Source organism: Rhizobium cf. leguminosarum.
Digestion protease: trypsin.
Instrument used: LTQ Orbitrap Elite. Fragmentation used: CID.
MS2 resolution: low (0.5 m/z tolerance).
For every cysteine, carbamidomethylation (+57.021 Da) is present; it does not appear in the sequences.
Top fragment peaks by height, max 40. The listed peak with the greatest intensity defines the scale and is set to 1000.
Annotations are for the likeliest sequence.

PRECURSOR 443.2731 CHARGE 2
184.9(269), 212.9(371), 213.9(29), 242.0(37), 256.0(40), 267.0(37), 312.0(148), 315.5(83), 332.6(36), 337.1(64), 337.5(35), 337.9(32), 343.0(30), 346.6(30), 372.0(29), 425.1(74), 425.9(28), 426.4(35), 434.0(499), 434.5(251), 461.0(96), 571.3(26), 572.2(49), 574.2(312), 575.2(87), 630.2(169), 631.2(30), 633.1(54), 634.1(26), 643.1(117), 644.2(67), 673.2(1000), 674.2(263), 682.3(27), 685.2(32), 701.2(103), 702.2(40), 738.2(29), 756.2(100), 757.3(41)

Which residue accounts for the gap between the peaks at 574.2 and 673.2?
Spacing 99.0 -> valine (V), residue mass 99.1.

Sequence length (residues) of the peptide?
8 residues in total.

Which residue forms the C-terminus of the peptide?
Lysine, i.e. K.

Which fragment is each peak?
461.0	y(4)
574.2	y(5) +I
673.2	y(6) +V
337.1	y(6)²⁺
212.9	b(2) +VL
312.0	b(3) +V
425.1	b(4) +I
682.3	b(6) +EQ
184.9	a(2)
434.0	parent-H2O²⁺
575.2	y(5)+i
674.2	y(6)+i

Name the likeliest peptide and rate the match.
VLVIEQGK (high, 99%)

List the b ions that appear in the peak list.
b2, b3, b4 and b6.